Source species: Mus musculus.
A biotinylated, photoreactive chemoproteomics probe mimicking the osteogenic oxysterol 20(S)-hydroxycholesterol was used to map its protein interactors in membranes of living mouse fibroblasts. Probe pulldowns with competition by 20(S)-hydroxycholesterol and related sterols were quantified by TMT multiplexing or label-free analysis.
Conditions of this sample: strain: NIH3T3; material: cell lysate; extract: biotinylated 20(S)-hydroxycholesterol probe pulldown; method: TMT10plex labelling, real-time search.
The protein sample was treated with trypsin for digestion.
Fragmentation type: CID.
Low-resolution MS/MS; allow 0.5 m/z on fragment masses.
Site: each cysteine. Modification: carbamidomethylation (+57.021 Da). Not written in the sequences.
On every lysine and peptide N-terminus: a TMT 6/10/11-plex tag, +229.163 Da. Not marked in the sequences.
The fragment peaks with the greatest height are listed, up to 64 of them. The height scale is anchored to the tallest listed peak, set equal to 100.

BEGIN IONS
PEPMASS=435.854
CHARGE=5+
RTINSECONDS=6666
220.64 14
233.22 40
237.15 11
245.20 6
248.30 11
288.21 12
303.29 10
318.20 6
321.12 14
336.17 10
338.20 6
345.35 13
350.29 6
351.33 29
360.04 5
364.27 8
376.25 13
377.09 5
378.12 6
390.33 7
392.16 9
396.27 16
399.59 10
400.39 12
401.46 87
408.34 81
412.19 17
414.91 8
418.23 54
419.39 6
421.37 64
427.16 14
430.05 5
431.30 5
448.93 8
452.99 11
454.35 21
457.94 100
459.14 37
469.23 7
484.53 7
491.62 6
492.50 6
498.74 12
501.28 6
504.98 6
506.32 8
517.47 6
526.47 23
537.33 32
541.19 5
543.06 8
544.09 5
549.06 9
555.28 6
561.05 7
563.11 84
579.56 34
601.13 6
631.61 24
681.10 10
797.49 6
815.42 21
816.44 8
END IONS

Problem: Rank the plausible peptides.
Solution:
* KVDIPLHVPYDHQR	very high, 99%

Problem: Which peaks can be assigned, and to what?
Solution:
303.29: y2 +QR
220.64: y3^2 +H
555.28: y4 +D
815.42: y6 +PY
408.34: y6^2
526.47: y8^2 +HV
351.33: y8^3
401.46: b3^2 +KVD
563.11: b6^2 +IPL
681.10: b8^2 +HV
579.56: b11^3 +PYD
421.37: y10^3 or b7^3
457.94: y7^2 or b4^2
631.61: b7^2 or y10^2
816.44: y6 isotope

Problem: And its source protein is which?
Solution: Platelet-derived growth factor receptor beta (Pdgfrb, P05622), residues 163 to 176.